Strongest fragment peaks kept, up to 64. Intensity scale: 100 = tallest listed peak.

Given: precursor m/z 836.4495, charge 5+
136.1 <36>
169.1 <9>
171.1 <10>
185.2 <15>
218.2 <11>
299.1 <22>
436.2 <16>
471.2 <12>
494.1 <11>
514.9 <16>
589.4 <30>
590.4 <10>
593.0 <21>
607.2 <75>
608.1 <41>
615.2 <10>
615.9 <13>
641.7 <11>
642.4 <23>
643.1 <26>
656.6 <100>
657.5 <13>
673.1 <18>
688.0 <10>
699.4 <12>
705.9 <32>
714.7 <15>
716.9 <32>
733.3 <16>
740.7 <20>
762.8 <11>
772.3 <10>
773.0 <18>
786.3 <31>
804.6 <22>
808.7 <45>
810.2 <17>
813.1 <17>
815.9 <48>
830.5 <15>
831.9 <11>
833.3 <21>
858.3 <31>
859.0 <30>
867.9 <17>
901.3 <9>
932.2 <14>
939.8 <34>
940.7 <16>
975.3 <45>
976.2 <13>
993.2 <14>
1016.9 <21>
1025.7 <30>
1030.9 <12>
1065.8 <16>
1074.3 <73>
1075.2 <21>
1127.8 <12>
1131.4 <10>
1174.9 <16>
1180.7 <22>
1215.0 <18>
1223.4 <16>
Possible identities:
* AVVHSIPKPVALVVC[Carbamidomethyl]YPSNPTAYVASLDFYRDLVAFAK (0.99)
Mods: carbamidomethylation on C15; Monoisotopic mass: 4177.2074 Da; Mass error: +0.9 ppm; Explained intensity: 51%; Protein's organism: Methylorubrum extorquens; Stretches of unproven order: A1-V2, V3-S5, I6-V10, A11-V13, A22-V24, S26-L27, D28-V34, A35-F36, A37-K38
Peak assignments:
136.1 <36> [imm. Y]
169.1 <9> [unassigned]
171.1 <10> [b2]
185.2 <15> [unassigned]
218.2 <11> [y2]
299.1 <22> [unassigned]
436.2 <16> [y4]
471.2 <12> [unassigned]
494.1 <11> [b5]
514.9 <16> [b10++]
589.4 <30> [b6-H2O]
590.4 <10> [b6-H2O iso1]
593.0 <21> [unassigned]
607.2 <75> [b12++ or b6]
608.1 <41> [unassigned]
615.2 <10> [unassigned]
615.9 <13> [unassigned]
641.7 <11> [unassigned]
642.4 <23> [unassigned]
643.1 <26> [unassigned]
656.6 <100> [b13++]
657.5 <13> [unassigned]
673.1 <18> [y11++]
688.0 <10> [unassigned]
699.4 <12> [unassigned]
705.9 <32> [b14++]
714.7 <15> [unassigned]
716.9 <32> [unassigned]
733.3 <16> [unassigned]
740.7 <20> [unassigned]
762.8 <11> [unassigned]
772.3 <10> [unassigned]
773.0 <18> [y13++]
786.3 <31> [b15++]
804.6 <22> [unassigned]
808.7 <45> [y14++]
810.2 <17> [unassigned]
813.1 <17> [unassigned]
815.9 <48> [y22+++]
830.5 <15> [unassigned]
831.9 <11> [unassigned]
833.3 <21> [unassigned]
858.3 <31> [unassigned]
859.0 <30> [unassigned]
867.9 <17> [unassigned]
901.3 <9> [unassigned]
932.2 <14> [unassigned]
939.8 <34> [y16++ or b27-H2O+++]
940.7 <16> [unassigned]
975.3 <45> [y17++]
976.2 <13> [unassigned]
993.2 <14> [unassigned]
1016.9 <21> [b19++]
1025.7 <30> [y18++]
1030.9 <12> [unassigned]
1065.8 <16> [unassigned]
1074.3 <73> [y19++]
1075.2 <21> [unassigned]
1127.8 <12> [unassigned]
1131.4 <10> [y20++]
1174.9 <16> [y21++]
1180.7 <22> [unassigned]
1215.0 <18> [unassigned]
1223.4 <16> [unassigned]

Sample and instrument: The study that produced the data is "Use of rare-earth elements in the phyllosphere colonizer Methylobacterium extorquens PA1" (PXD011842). The sample under study is from Methylorubrum extorquens PA1. Peptides were generated by digestion with trypsin. Acquisition details: instrument Orbitrap Fusion, fragmentation HCD. Expect fragment mass errors of up to 0.5 m/z.